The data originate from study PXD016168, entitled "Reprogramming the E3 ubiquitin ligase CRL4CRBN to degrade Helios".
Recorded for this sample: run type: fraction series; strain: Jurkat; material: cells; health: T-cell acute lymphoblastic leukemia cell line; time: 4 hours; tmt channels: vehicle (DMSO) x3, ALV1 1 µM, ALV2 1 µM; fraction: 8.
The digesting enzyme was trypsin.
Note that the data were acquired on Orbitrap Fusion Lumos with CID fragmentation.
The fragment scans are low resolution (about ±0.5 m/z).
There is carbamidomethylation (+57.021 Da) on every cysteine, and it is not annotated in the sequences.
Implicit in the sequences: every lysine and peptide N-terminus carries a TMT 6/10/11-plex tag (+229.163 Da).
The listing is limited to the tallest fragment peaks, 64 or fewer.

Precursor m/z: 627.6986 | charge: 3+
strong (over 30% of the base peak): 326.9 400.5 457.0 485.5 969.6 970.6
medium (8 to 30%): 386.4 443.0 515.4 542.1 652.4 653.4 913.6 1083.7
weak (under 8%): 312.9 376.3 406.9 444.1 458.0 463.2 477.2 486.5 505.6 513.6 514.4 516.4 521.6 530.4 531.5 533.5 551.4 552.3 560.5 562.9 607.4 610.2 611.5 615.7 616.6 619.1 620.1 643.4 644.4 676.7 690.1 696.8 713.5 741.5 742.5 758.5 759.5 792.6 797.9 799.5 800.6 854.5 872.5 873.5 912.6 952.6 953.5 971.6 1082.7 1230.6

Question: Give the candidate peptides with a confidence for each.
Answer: TIAHFLPNDLEILR
Conf.: very strong

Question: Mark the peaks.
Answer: 530.4 -> y4, 643.4 -> y5, 758.5 -> y6, 872.5 -> y7, 969.6 -> y8, 485.5 -> y8 2+, 1082.7 -> y9, 542.1 -> y9 2+, 515.4 -> b3, 652.4 -> b4, 326.9 -> b4 2+, 799.5 -> b5, 400.5 -> b5 2+, 912.6 -> b6, 457.0 -> b6 2+, 505.6 -> b7 2+, 620.1 -> b9 2+, 952.6 -> y8-NH3, 516.4 -> b3 isotope, 653.4 -> b4 isotope